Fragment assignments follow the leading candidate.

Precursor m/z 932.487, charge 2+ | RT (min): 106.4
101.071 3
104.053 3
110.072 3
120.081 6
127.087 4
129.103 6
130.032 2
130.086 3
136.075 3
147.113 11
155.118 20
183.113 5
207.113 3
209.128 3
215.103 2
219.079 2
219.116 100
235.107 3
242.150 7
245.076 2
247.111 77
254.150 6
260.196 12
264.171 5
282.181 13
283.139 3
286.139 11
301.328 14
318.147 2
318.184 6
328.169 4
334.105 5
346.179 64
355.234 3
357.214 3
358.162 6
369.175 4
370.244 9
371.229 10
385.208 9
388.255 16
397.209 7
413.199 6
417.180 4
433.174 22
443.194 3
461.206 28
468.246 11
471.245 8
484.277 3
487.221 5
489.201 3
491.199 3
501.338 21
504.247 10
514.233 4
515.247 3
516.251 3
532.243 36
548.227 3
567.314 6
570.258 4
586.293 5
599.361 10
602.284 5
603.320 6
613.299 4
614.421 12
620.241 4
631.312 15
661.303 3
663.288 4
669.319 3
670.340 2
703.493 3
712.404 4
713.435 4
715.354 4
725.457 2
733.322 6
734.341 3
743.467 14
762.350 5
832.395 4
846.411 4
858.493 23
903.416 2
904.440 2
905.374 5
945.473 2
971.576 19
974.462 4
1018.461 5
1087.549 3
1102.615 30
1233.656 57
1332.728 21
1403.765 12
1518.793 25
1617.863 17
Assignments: y1 +K (147.113) | y2 +L (260.196) | y3 +Q (388.255) | y4 +L (501.338) | y5 +L (614.421) | y6 +E (743.467) | y7 +D (858.493) | y8 +L (971.576) | y9 +M (1102.615) | y10 +M (1233.656) | y11 +V (1332.728) | y12 +A (1403.765) | y13 +D (1518.793) | y14 +V (1617.863) | b2 +M[Oxidation]V (247.111) | b3 +V (346.179) | b4 +D (461.206) | b5 +A (532.243) | b6 +V (631.312) | b7 +M (762.350) | y1-H2O (129.103) | y1-NH3 (130.086) | y3-H2O (370.244) | y3-NH3 (371.229) | y6-H2O (725.457) | b2-CH4SO (183.113) | b3-CH4SO (282.181) | b3-H2O (328.169) | b4-CH4SO (397.209) | b4-H2O (443.194) | b5-CH4SO (468.246) | b5-H2O (514.233) | b6-CH4SO (567.314) | b6-H2O (613.299) | a2 (219.116) | a3 (318.184) | a5 (504.247) | a6 (603.320) | VD internal (215.103) | LQ internal (242.150) | DE internal (245.076) | VDA internal (286.139) | LLQ internal (355.234) | LDE internal (358.162) | VVDA internal (385.208) | DAVM internal (417.180) | LDEL internal (471.245) | ELLQ internal (484.277) | MLDE internal (489.201) | MMLD internal (491.199) | immonium Q (101.071) | immonium M (104.053)
Proposed sequence: M[Oxidation]VVDAVMMLDELLQLK (high, 99%)
Formula: C81H142N18O25S3 | Monoisotopic mass: 1862.9556 Da | Share of listed intensity explained: 77% | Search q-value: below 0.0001 | Stretches of unproven order: M1-V2

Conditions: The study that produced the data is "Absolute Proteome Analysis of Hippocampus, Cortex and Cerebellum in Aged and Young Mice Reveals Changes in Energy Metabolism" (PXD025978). In terms of species, the sample is from Mus musculus. The digest was prepared with trypsin. Spectra were recorded on Q Exactive HF using HCD fragmentation.